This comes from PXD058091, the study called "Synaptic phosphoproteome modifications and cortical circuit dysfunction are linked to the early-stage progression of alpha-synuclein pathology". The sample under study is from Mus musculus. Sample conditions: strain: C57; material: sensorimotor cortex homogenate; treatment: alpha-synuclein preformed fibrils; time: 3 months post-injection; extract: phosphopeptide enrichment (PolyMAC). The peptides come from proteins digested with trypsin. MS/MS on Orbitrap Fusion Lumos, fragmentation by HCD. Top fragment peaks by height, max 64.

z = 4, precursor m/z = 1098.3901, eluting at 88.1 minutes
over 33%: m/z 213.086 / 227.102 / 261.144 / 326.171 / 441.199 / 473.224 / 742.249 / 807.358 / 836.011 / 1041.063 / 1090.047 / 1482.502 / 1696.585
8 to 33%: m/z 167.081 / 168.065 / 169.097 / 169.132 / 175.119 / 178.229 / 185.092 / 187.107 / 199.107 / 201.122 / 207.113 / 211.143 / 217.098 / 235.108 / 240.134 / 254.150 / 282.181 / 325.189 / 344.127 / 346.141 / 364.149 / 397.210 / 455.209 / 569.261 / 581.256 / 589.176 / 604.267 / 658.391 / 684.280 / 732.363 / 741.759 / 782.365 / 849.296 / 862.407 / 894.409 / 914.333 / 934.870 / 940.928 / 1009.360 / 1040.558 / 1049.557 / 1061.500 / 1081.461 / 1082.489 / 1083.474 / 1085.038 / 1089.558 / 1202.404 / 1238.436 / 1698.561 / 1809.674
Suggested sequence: FSEMMDHMGGDEDVDLPEVDGADDDS(ph)QDS(ph)DDEKMPDLE
Conf.: 0.90
PTMs: phosphorylation on S26 and phosphorylation on S29 | Molecular formula: C169H254N42O83P2S4 | Precursor mass error: +0.2 ppm | Matched intensity: 37% | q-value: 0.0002
Peak assignments:
261.144  y2 +LE
473.224  y4 +PD
604.267  y5 +M
732.363  y6 +K
235.108  b2 +FS
364.149  b3 +E
1009.360  b8
1238.436  b11 +GGD
1482.502  b13 +ED
741.759  b13++
1696.585  b15 +VD
1809.674  b16 +L
455.209  y4-H2O
217.098  b2-H2O
346.141  b3-H2O
207.113  a2
326.171  internal-DLP
344.127  internal-MPD
441.199  internal-PEVD
569.261  internal-PEVDGA